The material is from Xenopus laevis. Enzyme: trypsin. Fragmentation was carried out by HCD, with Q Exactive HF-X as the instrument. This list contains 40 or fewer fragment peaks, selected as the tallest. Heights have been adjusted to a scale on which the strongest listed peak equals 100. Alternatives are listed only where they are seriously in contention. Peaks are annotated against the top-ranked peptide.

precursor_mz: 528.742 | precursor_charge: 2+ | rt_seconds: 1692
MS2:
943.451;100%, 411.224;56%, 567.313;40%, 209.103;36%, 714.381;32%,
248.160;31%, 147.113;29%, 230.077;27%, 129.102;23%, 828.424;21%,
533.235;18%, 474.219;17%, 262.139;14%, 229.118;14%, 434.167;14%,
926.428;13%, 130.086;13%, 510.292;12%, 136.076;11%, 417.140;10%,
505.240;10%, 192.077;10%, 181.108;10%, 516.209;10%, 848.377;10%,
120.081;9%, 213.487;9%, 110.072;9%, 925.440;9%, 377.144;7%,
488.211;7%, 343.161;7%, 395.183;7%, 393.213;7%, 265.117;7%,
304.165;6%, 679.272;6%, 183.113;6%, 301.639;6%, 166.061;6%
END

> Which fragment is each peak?
y1 = 147.113, y2 = 262.139, y4 = 474.219, y7 = 848.377, b2 = 209.103, b3 = 395.183, y1-H2O = 129.102, y1-NH3 = 130.086, a2 = 181.108, immonium H = 110.072

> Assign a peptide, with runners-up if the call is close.
AHWSTPDDK
ID confidence: 99%

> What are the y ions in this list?
y1, y2, y4 and y7.